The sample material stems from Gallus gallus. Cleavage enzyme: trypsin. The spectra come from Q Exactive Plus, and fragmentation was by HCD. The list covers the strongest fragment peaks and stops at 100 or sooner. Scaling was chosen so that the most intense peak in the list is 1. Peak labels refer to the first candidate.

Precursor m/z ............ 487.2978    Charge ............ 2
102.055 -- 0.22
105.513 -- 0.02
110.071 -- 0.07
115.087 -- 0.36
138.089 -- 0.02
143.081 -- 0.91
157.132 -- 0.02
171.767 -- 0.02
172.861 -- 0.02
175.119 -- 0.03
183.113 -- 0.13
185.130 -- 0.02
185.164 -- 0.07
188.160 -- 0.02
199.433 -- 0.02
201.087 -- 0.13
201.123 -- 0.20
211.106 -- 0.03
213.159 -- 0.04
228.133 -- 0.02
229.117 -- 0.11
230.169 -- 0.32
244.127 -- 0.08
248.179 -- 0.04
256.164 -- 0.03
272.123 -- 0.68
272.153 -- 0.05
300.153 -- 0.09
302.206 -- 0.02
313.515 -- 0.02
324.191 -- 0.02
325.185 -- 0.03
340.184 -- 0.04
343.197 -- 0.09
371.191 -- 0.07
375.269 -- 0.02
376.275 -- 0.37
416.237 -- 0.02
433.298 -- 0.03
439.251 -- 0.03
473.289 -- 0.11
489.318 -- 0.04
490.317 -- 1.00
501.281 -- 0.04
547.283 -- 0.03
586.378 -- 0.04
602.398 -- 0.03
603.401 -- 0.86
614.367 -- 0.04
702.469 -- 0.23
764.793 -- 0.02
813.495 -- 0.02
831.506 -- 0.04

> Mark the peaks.
490.317 [y2], 143.081 [b2], 603.401 [y3], 272.123 [b3], 376.275 [y1], 115.087 [a2], 230.169 [cleaved tag], 702.469 [y4], 102.055 [E immonium], 201.123 [int EV-CO], 201.087 [int AE], 473.289 [y2-NH3], 229.117 [int EV], 343.197 [a4], 300.153 [int AEV], 244.127 [a3], 185.164 [int VL-CO], 371.191 [b4], 831.506 [y5], 586.378 [y3-NH3], 213.159 [int VL], 211.106 [int EV-H2O], 813.495 [y5-H2O], 228.133 [int LN]

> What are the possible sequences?
AAEVLNK(+229.16) 98%

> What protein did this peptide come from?
Heterogeneous nuclear ribonucleoprotein M (HNRNPM, A0A8V1AIA0), residues 133 to 139; number of other genes with the same peptide: 1.

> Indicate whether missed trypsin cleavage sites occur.
Zero missed sites.

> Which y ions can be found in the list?
y1, y2, y3, y4 and y5.

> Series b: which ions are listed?
b2, b3 and b4.